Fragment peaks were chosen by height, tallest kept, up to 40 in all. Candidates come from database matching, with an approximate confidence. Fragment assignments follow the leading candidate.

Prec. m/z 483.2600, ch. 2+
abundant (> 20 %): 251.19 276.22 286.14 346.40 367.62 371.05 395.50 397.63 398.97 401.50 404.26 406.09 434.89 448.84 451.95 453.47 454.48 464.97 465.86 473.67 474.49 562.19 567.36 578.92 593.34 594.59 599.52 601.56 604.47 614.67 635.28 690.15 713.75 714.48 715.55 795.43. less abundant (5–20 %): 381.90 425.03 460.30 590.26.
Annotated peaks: {"474.49": "precursor-H2O++", "567.36": "y4", "795.43": "y6", "398.97": "b4", "562.19": "b5", "690.15": "b6", "286.14": "b3", "404.26": "y3", "276.22": "y2"}
Peptide: GLDIYQTR
Match confidence: confident, 99%
Mods: none | Precursor mass error: +7.9 ppm | Share of listed intensity explained: 30% | Cleavages seen: 5 of 7 | Protein match: ER membrane protein complex subunit 1 (EMC1, Q8N766) | Position in protein: 939-946 | Residues whose order the peaks leave open: G1-L2, T7-R8

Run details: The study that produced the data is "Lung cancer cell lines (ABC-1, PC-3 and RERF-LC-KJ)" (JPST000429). Species sampled: Homo sapiens. The sample: strain: RERF-LC-KJ; material: cells; health: lung adenocarcinoma. Proteolysis was carried out with trypsin. The spectra come from LTQ Orbitrap, and fragmentation was by CID. Low-resolution MS/MS; allow 0.5 m/z on fragment masses.